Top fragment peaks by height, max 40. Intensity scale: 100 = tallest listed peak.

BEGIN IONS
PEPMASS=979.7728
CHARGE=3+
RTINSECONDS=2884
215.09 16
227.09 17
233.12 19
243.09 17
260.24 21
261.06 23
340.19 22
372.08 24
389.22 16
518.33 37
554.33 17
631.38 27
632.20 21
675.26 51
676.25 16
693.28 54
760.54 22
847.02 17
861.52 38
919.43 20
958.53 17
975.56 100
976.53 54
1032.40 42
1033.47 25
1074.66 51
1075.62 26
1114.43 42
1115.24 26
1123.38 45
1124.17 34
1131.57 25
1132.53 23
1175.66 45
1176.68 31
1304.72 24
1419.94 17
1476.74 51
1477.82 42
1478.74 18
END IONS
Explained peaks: y2 +LK = 260.24 | y3 +E = 389.22 | y4 +E = 518.33 | y5 +I = 631.38 | y6 +E = 760.54 | y7 +T = 861.52 | y8 +N = 975.56 | y9 +V = 1074.66 | y10 +T = 1175.66 | y11 +E = 1304.72 | y13 +GD = 1476.74 | y20^2+ = 1123.38 | b2 +EM = 261.06 | b6 = 693.28 | b8 +PE = 919.43 | b9 +I = 1032.40 | b10 +V = 1131.57 | y8-17 = 958.53 | b2-18 = 243.09 | b3-18 = 372.08 | b6-18 = 675.26 | a2 = 233.12 | b6-18 isotope = 676.25 | y8 isotope = 976.53 | b9 isotope = 1033.47 | y9 isotope = 1075.62 | y10 isotope = 1176.68 | y13 isotope = 1477.82
Call: EMESDTPEIVDSQGDETVNTEIEELK [0.99]
PTMs: none | Theoretical neutral mass: 2936.2968 Da | Bonds covered: 16 of 25 | Taxon: Ruminiclostridium cellulolyticum | Residues whose order the peaks leave open: E1-M2, E3-T6, P7-E8, D11-Q13, G14-D15, L25-K26

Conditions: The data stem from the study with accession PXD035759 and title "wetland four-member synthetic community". Sample details: organism: Ruminiclostridium cellulolyticum + Desulfovibrio vulgaris + Methanospirillum hungatei + Methanosaeta concilii; strain: H10 + Hildenborough + JF-1 + GP6; material: cells (quad-culture cell pellet); medium: modified VM medium with 10 g/L cellulose. Cleavage enzyme: trypsin. The measurements used LTQ Orbitrap Elite as the mass spectrometer and HCD for fragmentation. Fragments were measured at unit resolution, so match them within 0.5 m/z.